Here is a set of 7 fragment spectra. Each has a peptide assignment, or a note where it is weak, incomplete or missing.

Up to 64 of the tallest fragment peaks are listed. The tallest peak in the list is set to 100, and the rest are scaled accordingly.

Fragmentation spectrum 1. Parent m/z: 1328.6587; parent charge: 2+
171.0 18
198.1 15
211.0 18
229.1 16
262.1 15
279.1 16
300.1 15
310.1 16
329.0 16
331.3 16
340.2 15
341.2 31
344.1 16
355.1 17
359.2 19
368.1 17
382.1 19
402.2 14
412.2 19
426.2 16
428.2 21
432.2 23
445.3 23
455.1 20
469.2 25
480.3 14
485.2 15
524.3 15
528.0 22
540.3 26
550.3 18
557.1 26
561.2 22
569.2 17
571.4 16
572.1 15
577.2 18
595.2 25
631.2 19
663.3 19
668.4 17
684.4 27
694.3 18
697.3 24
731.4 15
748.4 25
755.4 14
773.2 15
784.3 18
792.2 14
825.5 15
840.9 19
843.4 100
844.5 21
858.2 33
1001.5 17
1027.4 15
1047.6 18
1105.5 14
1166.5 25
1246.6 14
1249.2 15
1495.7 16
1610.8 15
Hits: unidentified

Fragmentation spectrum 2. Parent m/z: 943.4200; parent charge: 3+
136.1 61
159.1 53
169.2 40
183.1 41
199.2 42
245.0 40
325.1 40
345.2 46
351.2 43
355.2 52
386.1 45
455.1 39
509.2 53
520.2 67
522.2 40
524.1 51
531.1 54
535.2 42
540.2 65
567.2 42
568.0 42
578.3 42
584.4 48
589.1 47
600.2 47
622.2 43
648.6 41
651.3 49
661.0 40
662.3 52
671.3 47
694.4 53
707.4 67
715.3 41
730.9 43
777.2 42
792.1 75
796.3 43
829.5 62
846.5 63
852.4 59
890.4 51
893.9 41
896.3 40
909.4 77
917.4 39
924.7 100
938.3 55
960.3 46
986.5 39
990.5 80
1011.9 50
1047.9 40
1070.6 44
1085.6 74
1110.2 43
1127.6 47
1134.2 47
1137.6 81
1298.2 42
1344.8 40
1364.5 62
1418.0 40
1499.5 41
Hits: unknown

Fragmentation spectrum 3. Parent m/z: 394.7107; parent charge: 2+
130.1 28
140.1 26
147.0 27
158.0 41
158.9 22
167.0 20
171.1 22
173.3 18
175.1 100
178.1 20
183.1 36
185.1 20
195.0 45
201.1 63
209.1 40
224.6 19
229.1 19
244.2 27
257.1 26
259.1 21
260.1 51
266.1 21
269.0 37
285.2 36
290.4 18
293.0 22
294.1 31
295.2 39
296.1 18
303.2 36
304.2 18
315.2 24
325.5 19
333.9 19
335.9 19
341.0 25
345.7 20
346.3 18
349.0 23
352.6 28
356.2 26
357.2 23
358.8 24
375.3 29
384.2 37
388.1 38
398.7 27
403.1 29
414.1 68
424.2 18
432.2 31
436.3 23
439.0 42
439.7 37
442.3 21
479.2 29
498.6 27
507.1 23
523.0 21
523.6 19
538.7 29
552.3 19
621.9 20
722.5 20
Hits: none found

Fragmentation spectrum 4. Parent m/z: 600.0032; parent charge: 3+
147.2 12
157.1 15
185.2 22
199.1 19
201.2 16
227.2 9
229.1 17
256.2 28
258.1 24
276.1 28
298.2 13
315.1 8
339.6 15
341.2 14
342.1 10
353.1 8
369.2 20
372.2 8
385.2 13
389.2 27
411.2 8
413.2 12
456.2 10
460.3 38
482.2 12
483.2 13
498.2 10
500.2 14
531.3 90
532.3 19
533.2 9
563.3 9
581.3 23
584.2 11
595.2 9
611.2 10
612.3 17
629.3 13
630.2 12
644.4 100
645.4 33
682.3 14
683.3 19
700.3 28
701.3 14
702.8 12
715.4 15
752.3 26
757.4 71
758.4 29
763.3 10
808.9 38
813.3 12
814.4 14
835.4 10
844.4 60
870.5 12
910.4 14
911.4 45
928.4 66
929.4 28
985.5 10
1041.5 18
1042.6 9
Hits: no peptide assigned

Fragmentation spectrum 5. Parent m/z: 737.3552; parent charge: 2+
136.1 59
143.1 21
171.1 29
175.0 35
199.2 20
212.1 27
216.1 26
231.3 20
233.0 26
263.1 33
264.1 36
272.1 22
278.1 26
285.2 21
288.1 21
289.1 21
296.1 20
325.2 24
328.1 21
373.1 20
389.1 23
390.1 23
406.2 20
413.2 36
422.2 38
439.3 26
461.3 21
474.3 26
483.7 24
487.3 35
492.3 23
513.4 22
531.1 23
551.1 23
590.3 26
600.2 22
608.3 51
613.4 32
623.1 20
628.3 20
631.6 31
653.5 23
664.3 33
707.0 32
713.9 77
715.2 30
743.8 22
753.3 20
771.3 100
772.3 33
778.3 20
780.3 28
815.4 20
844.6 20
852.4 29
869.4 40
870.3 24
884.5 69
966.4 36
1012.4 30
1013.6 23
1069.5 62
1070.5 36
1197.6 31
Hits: unassigned

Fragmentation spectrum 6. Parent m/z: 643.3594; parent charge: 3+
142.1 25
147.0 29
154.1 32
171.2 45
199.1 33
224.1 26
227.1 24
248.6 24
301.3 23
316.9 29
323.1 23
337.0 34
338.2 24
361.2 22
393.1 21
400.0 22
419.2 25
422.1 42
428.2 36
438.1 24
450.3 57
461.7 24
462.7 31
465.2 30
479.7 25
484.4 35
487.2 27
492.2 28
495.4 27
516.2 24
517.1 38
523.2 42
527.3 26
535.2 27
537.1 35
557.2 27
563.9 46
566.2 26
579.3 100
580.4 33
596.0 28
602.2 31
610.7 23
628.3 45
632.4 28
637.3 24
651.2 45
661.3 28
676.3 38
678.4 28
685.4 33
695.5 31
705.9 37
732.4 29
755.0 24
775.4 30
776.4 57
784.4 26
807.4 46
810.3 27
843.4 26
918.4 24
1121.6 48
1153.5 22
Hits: none found

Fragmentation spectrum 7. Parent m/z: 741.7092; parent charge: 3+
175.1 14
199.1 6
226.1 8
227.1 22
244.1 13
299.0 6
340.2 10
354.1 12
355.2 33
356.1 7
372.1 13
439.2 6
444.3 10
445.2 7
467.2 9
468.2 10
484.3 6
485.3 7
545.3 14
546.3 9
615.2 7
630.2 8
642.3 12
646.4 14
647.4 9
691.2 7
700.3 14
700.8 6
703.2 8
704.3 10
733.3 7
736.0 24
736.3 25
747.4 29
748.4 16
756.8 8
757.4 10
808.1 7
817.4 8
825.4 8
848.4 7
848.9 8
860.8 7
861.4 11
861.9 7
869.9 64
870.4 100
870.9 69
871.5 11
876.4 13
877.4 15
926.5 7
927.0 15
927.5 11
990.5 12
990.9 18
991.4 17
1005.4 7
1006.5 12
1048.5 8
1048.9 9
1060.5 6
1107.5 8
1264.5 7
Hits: no confident match

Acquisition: Material from Trichodesmium erythraeum IMS101 was analysed. Sample conditions: strain: IMS101. Peptides were generated by digestion with trypsin. Spectra from Orbitrap Fusion. The fragment scans are low resolution (about ±0.5 m/z).